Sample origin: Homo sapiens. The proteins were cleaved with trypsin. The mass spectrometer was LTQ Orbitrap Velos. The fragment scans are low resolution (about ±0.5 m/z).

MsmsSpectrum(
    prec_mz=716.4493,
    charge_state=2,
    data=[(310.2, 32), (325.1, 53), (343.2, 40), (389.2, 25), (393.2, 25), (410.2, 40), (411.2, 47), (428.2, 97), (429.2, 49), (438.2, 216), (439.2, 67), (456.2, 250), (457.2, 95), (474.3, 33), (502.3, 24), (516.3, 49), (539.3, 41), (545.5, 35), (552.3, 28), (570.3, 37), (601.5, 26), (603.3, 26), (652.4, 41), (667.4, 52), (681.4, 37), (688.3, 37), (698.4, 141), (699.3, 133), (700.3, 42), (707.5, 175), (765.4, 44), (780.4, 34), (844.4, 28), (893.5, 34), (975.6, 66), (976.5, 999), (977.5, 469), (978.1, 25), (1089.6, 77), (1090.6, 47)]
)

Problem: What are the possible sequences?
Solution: AGTLLPVIQFLQK[Label:2H(4)] - 0.99

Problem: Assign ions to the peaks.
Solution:
- 325.1: b4-H2O+
- 343.2: b4+
- 428.2: a5+
- 438.2: b5-H2O+
- 456.2: b5+
- 457.2: b5+ isotope
- 539.3: y4+
- 545.5: y9++
- 667.4: y5+
- 707.5: p-H2O++
- 765.4: b8+
- 780.4: y6+
- 893.5: b9+
- 976.5: y8+
- 977.5: y8+ isotope
- 1089.6: y9+
- 1090.6: y9+ isotope

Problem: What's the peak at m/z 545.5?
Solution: The peak at m/z 545.5 is the ion y9++, which here means the last 9 residues (LPVIQFLQK), charge 2+.